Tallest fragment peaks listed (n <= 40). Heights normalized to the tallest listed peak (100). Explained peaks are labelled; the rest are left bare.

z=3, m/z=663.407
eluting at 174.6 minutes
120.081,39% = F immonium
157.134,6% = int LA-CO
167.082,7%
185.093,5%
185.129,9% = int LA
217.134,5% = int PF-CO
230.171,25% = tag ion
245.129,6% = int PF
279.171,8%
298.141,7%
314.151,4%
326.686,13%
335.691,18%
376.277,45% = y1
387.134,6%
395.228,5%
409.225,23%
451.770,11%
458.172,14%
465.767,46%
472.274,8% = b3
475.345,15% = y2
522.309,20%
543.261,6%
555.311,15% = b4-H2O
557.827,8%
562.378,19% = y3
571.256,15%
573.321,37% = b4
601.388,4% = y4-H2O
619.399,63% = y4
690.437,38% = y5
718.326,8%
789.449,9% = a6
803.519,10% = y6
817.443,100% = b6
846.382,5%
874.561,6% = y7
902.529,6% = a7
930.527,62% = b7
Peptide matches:
- [+229.1629]-NGATPFILAAIAGSVK[+229.1629]	probable
PTMs: a TMT 6/10/11-plex tag on the N-terminus and a TMT 6/10/11-plex tag on K16; Monoisotopic mass: 1987.1872 Da; Matched intensity: 70%; Source protein: 2-5A-dependent ribonuclease (RNASEL, Q05823); Location: 91-106; Species: Homo sapiens; Order taken from the database: N1-A3, P5-F6, L8-A9

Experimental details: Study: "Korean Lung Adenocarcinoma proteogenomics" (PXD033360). Source species: Homo sapiens. Sample conditions: material: lung tissue; clinical group: never-smoker lung adenocarcinoma without EGFR or ALK alteration; extract: tryptic peptides, high-pH reversed-phase fraction, global proteome; fraction: 6. Enzyme: trypsin. How were the spectra acquired? On Q Exactive, using HCD.